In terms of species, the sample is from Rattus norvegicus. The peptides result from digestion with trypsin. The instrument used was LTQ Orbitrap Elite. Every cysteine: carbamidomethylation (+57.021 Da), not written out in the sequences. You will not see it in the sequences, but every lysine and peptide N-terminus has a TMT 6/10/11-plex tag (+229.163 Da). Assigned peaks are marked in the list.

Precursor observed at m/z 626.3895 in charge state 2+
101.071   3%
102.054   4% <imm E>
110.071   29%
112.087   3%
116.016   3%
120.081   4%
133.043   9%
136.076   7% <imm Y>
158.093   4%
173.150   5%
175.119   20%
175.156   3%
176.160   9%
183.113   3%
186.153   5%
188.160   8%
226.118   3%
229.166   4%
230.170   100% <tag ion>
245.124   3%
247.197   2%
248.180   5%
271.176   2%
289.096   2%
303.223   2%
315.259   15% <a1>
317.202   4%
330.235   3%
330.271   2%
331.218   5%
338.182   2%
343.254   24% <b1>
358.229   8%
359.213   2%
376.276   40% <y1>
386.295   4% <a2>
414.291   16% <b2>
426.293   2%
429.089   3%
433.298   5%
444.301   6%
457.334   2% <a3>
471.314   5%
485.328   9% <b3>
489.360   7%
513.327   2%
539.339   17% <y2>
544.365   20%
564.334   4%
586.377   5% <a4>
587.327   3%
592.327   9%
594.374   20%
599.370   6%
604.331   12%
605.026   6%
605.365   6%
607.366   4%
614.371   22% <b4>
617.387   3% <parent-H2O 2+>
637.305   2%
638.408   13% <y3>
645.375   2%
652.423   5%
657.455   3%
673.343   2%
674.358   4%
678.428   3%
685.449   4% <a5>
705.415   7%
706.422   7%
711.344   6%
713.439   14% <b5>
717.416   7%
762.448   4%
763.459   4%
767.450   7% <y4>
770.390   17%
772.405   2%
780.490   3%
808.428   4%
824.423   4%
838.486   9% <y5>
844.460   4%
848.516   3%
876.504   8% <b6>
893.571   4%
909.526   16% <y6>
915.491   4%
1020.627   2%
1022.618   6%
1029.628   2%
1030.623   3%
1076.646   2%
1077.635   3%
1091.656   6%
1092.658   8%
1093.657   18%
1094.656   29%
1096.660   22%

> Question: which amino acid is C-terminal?
That is lysine (K).

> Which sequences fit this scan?
LAAEVYK
Confidence in the match: high, 99%

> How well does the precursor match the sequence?
Referenced to the computed m/z of 626.3893, the error is +0.3 ppm.

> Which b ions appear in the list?
b1, b2, b3, b4, b5 and b6.

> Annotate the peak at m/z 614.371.
The ion b4 gives the peak at m/z 614.371; it corresponds to the first 4 residues (LAAE), charge 1+.